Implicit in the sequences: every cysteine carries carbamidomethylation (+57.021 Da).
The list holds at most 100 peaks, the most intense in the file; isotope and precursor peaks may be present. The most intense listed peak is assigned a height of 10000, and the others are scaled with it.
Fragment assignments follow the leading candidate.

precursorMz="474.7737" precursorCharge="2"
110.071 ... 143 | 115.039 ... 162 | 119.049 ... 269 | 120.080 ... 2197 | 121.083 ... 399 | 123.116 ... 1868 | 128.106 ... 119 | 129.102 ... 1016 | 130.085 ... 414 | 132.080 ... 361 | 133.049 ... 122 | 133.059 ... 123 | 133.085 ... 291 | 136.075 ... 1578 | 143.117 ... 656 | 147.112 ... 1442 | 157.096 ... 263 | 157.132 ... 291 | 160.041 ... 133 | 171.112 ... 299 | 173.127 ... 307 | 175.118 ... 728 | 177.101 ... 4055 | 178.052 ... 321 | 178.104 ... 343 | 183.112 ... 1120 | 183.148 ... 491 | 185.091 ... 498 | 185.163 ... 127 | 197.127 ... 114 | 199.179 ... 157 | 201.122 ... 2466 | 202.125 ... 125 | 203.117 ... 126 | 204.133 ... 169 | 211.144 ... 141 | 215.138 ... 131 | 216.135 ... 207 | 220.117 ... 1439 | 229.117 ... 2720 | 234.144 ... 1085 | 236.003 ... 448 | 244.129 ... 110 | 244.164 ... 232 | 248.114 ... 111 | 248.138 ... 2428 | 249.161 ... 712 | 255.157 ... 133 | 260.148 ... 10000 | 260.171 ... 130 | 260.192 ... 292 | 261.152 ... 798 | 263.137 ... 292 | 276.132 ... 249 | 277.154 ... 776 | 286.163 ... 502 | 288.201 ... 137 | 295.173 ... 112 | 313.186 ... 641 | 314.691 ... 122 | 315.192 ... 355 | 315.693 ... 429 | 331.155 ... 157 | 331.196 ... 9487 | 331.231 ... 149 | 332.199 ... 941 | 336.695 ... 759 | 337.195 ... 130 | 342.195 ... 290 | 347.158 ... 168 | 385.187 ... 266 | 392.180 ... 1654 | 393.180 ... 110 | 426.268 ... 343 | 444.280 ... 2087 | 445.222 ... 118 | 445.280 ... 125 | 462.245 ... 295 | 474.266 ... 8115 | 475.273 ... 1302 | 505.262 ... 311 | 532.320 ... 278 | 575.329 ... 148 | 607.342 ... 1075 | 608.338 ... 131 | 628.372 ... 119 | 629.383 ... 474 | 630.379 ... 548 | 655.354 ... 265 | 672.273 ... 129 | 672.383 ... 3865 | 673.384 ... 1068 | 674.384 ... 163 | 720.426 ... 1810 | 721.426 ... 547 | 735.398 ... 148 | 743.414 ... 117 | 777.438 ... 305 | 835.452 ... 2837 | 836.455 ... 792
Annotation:
147.112 → y1
234.144 → y2
331.196 → y3
444.280 → y4
607.342 → y5
720.426 → y6
835.452 → y7
229.117 → b2
505.262 → b4
129.102 → y1-18
130.085 → y1-17
216.135 → y2-18
313.186 → y3-18
426.268 → y4-18
295.173 → y5-18^2+
201.122 → a2
392.180 → int DLY
136.075 → immonium Y
202.125 → a2 isotope
332.199 → y3 isotope
393.180 → int DLY isotope
445.280 → y4 isotope
721.426 → y6 isotope
836.455 → y7 isotope
Sequence: IDLYLPSK
Certainty: 99%
PTMs: none | Chemical formula: C45H73N9O13 | Intensity explained: 38% | Bond coverage: 7 of 7 | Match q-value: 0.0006 | Protein: NADH-ubiquinone oxidoreductase 75 kDa subunit (nad11, Q34312) | Species: Dictyostelium discoideum | Measured neutral mass: 947.533 Da

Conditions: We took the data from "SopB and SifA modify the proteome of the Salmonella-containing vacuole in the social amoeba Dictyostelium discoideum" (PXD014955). Species listed for the study: Dictyostelium discoideum and Salmonella enterica subsp. enterica serovar Typhimurium str. 14028S. Conditions of this sample: fraction: gel slice 4. The protease here was trypsin. Recorded with HCD fragmentation (instrument: Q Exactive).